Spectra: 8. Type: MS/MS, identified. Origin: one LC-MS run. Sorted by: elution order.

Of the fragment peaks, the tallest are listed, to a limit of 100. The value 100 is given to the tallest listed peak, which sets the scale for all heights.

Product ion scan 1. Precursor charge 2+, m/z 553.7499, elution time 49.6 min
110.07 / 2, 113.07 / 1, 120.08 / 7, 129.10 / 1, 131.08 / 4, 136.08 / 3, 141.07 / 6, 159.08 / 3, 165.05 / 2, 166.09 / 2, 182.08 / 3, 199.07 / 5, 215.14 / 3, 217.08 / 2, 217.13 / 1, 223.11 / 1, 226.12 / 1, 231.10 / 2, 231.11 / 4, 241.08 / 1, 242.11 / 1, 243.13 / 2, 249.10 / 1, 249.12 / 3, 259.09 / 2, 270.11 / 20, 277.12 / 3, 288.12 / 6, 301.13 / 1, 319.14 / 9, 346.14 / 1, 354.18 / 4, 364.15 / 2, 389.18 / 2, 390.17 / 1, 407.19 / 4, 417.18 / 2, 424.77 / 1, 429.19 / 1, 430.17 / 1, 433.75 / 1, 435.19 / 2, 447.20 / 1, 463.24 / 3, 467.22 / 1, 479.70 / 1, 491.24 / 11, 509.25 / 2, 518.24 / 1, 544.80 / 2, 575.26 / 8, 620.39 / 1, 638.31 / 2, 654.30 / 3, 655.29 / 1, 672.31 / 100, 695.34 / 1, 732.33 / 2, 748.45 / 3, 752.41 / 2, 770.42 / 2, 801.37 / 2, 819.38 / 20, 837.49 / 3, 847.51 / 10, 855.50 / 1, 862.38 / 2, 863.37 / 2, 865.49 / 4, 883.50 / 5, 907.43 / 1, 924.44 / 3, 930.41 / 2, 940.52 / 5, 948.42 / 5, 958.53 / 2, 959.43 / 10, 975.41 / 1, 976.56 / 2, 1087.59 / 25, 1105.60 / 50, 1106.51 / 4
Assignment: ASEFPGAQHY
Probability: 99%
Molecular formula: C50H67N13O16
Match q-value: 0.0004
Observed mass: 1105.485 Da
Matched peaks: imm(H) 110.07 | imm(F) 120.08 | a(2) 131.08 | imm(Y) 136.08 | b(2)-H2O 141.07 | b(2) 159.08 | y(1) 182.08 | int SE-H2O 199.07 | int SE 217.08 | int PGA 226.12 | int EF-CO 249.12 | b(3)-H2O 270.11 | int EF 277.12 | b(3) 288.12 | y(2)-H2O 301.13 | y(2) 319.14 | int SEF-H2O 346.14 | int PGAQ 354.18 | int SEF 364.15 | a(4) 407.19 | b(4)-H2O 417.18 | y(3)-H2O 429.19 | y(3)-NH3 430.17 | b(4) 435.19 | y(3) 447.20 | int PGAQH 491.24 | y(4) 518.24 | y(5) 575.26 | y(6)-NH3 655.29 | y(6) 672.31 | y(7) 819.38 | y(8)-H2O 930.41 | y(8) 948.42
Likely also present: EEVQRKLGF, 2+, precursor 553.30. Ions: y(1) 166.09 | y(2) 223.11 | b(2) 259.09 | y(5) 620.39 | y(6) 748.45 | b(6) 770.42 | y(7) 847.51 | b(7) 883.50 | b(8) 940.52 | y(8) 976.56

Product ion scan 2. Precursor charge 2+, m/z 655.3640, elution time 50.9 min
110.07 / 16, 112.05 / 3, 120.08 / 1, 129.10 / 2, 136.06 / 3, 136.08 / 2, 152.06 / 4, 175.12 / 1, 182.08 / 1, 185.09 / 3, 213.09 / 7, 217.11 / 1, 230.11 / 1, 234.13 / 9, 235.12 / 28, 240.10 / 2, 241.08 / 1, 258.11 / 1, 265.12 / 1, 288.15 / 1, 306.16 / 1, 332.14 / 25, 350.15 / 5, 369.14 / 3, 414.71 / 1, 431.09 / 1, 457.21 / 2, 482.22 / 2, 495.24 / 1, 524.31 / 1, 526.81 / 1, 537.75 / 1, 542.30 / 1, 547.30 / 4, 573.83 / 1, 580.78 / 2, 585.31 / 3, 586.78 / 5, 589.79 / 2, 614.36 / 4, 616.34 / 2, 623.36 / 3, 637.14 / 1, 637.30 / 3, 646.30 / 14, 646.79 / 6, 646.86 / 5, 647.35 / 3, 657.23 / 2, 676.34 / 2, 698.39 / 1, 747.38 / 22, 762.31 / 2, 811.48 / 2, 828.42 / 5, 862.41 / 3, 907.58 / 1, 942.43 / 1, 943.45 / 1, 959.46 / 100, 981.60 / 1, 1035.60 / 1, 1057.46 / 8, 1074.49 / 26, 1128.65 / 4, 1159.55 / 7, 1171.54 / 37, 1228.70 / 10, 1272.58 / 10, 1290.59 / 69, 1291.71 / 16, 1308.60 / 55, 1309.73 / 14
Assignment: QEQLLLKKM(+15.99)Y
Probability: 90%
Molecular formula: C59H100N14O17S
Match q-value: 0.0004
Observed mass: 1308.713 Da
Matched peaks: imm(Y) 136.08 | y(1) 182.08 | a(2) 230.11 | b(2)-H2O 240.10 | b(2)-NH3 241.08 | b(2) 258.11 | y(2)-CH4SO 265.12 | b(3)-NH3 369.14 | y(3) 457.21 | b(4)-NH3 482.22 | y(8)^2 526.81 | y(4) 585.31 | precursor-CH4SO^2 623.36 | precursor-NH3^2 646.86 | y(5) 698.39 | y(6) 811.48 | b(8) 981.60 | y(8)-NH3 1035.60 | b(9) 1128.65 | precursor 1309.73
Likely also present: HPDPDAELQRM, 2+, precursor 654.80. Ions: b(2) 235.12 | y(2) 306.16 | b(3) 350.15 | y(4) 547.30 | y(5) 676.34 | y(6) 747.38 | b(7) 762.31 | y(7) 862.41 | y(8) 959.46 | y(9) 1074.49 | b(10) 1159.55 | y(10) 1171.54

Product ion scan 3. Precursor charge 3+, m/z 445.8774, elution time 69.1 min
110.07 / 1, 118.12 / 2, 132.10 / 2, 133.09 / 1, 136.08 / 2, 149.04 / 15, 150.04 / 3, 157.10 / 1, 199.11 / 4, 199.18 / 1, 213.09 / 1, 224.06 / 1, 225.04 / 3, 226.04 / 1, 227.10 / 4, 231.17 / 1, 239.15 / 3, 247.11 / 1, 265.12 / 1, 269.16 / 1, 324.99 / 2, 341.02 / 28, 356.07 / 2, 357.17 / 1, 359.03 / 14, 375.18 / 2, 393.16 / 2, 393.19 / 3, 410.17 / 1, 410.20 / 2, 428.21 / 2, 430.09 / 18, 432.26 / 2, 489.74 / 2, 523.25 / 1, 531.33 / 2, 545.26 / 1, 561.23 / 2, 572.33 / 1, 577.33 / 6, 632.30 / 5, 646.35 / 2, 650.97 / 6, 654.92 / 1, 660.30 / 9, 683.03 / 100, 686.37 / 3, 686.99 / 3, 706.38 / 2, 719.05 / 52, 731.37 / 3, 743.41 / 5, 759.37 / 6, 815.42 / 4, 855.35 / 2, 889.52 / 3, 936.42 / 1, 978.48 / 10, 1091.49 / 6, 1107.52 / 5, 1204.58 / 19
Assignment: MPEYENFRHL
Probability: 90%
Molecular formula: C60H86N16O17S
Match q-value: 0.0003
Observed mass: 1334.610 Da
Matched peaks: imm(H) 110.07 | y(1) 132.10 | imm(Y) 136.08 | y(2) 269.16 | y(7)^2 489.74 | y(8)-H2O^2 545.26 | y(4) 572.33 | y(5) 686.37 | y(6) 815.42 | y(7) 978.48 | y(8) 1107.52 | y(9) 1204.58

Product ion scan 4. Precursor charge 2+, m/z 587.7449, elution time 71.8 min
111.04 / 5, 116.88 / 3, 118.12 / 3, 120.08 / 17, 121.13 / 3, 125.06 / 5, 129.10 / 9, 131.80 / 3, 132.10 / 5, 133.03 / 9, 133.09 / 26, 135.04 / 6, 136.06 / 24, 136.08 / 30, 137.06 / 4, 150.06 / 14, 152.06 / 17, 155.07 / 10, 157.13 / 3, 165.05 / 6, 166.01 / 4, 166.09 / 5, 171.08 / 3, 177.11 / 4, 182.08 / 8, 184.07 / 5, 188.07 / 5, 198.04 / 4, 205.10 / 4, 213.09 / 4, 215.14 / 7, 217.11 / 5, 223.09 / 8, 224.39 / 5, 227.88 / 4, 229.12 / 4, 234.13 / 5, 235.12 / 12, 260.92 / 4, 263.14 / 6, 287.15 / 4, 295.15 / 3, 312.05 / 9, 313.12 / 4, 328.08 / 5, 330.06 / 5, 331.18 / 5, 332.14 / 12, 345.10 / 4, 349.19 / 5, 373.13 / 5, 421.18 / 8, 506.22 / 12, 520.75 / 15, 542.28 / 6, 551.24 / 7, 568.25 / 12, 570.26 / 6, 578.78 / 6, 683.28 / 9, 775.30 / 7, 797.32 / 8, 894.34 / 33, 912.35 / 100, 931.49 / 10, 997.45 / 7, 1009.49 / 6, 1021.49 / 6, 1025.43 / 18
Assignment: HPDAFDNDLM
Probability: 99%
Molecular formula: C50H71N13O18S
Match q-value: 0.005
Observed mass: 1173.475 Da
Matched peaks: imm(F) 120.08 | y(1) 150.06 | b(2)-H2O 217.11 | b(2) 235.12 | y(2) 263.14 | b(3)-H2O 332.14 | int DND 345.10 | b(4) 421.18 | b(5) 568.25 | b(6) 683.28 | b(7) 797.32 | b(8)-H2O 894.34 | b(8) 912.35 | b(9) 1025.43

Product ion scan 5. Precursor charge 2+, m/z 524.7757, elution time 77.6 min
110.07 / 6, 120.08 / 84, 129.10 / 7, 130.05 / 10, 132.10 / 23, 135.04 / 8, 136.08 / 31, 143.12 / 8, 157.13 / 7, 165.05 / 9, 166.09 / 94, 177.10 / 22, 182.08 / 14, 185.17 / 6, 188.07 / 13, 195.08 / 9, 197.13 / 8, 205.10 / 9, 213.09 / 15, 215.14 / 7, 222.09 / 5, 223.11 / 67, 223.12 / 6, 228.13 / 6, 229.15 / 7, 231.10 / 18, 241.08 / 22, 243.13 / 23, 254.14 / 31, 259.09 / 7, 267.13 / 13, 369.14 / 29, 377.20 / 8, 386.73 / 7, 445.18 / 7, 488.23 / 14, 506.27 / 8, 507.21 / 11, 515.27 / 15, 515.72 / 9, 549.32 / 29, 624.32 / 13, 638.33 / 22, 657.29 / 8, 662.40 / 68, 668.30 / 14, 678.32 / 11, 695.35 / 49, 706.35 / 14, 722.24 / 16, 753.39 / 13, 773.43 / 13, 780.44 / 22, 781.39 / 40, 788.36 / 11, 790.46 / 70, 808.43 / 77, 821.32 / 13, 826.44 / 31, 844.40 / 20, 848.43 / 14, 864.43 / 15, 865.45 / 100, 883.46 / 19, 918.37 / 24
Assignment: EEQLRGLGF
Probability: 99%
Molecular formula: C46H73N13O15
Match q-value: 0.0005
Observed mass: 1047.537 Da
Matched peaks: imm(F) 120.08 | y(1) 166.09 | y(2)-H2O 205.10 | y(2) 223.11 | int GLG 228.13 | a(2) 231.10 | b(2)-H2O 241.08 | b(2) 259.09 | b(3)-H2O 369.14 | y(5) 549.32 | b(5)-H2O 638.33 | y(6) 662.40 | b(6)-H2O 695.35 | y(7)-NH3 773.43 | y(7) 790.46 | b(7)-H2O 808.43 | b(7) 826.44 | b(8)-H2O 865.45 | b(8) 883.46

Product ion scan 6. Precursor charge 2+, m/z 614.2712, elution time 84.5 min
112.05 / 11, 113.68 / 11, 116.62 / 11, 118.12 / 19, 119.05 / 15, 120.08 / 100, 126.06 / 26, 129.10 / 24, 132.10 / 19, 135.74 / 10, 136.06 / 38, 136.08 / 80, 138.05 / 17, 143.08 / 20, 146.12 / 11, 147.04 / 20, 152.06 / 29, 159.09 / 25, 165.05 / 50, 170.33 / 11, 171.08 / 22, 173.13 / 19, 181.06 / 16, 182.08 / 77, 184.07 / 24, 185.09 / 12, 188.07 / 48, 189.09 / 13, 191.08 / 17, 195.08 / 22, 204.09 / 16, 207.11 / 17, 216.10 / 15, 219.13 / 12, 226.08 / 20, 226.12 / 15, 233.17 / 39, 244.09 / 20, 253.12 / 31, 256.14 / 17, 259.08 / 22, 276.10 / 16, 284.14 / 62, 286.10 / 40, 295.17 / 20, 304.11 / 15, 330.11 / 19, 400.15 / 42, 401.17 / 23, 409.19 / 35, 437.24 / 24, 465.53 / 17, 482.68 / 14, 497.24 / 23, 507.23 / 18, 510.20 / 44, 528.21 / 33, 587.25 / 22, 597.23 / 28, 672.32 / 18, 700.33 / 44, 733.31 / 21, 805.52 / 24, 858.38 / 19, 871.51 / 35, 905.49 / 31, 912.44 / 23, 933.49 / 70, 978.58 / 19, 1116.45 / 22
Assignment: STDPWIQM(+15.99)AY
Probability: 99%
Molecular formula: C55H78N12O18S
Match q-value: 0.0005
Observed mass: 1226.528 Da
Matched peaks: imm(Y) 136.08 | imm(W) 159.09 | b(2)-H2O 171.08 | y(1) 182.08 | b(2) 189.09 | y(2) 253.12 | b(3)-H2O 286.10 | b(3) 304.11 | y(3) 400.15 | b(4) 401.17 | y(4)-H2O 510.20 | y(4) 528.21 | b(5) 587.25 | int PWIQM(+15.99) 672.32 | b(6) 700.33

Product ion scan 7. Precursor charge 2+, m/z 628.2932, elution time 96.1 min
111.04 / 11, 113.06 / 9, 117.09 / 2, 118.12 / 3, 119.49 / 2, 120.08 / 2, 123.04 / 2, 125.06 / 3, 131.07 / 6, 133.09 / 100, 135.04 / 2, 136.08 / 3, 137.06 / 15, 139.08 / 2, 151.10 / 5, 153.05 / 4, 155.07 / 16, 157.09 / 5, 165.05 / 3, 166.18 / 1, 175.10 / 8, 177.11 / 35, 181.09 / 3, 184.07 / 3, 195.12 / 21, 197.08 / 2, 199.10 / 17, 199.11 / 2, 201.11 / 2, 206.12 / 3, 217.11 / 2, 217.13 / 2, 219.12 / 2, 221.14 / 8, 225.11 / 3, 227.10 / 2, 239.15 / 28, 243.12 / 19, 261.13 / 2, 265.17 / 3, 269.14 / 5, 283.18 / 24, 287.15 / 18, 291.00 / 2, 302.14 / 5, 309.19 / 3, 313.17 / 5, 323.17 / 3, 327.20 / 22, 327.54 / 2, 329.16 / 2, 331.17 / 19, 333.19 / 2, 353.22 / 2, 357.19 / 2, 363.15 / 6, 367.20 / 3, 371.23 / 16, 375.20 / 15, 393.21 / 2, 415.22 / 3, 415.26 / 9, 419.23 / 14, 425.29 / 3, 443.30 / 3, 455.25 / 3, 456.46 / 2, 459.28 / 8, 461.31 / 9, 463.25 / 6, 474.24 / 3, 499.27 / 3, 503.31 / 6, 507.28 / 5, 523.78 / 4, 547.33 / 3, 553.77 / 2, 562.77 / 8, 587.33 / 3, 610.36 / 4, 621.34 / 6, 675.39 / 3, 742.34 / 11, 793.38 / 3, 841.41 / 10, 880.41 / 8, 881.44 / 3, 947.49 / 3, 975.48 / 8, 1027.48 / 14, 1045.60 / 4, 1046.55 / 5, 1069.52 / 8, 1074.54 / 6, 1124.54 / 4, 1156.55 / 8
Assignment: MPFSGDIRADF
Probability: 90%
Molecular formula: C56H82N14O17S
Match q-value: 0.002
Observed mass: 1254.572 Da
Matched peaks: imm(F) 120.08 | y(10)-H2O^2 553.77 | y(10)^2 562.77 | y(5) 621.34 | y(7) 793.38 | y(8) 880.41 | y(9) 1027.48 | y(10) 1124.54

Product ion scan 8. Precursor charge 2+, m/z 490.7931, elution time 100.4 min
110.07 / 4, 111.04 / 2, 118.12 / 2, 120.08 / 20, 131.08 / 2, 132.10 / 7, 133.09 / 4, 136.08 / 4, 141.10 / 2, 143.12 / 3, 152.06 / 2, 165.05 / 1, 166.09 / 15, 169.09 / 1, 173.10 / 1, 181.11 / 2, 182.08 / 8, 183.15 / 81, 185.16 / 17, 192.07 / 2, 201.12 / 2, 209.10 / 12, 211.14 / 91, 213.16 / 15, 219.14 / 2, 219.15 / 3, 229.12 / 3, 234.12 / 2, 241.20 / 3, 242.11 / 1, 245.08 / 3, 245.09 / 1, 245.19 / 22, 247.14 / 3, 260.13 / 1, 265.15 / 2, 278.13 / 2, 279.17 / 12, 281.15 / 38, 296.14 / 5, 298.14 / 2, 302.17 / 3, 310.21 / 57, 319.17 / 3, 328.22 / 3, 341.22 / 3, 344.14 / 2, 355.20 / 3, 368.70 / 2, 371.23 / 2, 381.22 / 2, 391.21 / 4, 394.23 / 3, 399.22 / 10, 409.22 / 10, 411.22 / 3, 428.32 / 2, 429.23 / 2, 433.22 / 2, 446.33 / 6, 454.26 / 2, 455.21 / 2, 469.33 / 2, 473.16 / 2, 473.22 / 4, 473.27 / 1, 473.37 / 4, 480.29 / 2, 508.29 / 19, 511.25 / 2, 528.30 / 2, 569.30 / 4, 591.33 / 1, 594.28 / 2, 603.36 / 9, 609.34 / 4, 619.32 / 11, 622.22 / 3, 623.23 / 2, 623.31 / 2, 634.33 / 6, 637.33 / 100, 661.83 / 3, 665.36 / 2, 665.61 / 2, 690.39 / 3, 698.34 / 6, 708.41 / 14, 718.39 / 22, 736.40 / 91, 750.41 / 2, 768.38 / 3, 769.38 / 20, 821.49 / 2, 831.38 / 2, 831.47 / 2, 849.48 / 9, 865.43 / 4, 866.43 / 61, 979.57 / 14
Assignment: HASIVEVLL
Probability: 99%
Molecular formula: C45H77N11O13
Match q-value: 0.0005
Observed mass: 979.572 Da
Matched peaks: imm(H) 110.07 | y(1) 132.10 | a(2) 181.11 | b(2) 209.10 | y(2) 245.19 | b(3)-H2O 278.13 | b(3) 296.14 | b(6)^2 319.17 | b(7)^2 368.70 | int ASIV 371.23 | b(4)-H2O 391.21 | b(4) 409.22 | int SIVE 429.23 | a(5) 480.29 | b(5) 508.29 | a(6) 609.34 | b(6)-H2O 619.32 | b(6) 637.33 | a(7) 708.41 | b(7)-H2O 718.39 | b(7) 736.40 | a(8) 821.49 | b(8)-H2O 831.47 | b(8) 849.48

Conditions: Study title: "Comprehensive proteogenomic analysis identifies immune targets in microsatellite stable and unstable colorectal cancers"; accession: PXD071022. The sample originates from Homo sapiens. Sample conditions: material: primary tumor tissue (rectum); clinical group: rectum adenocarcinoma; extract: HLA class I peptides (W6/32 immunoprecipitation). There was no protease digestion in this experiment. Recorded on Orbitrap Ascend.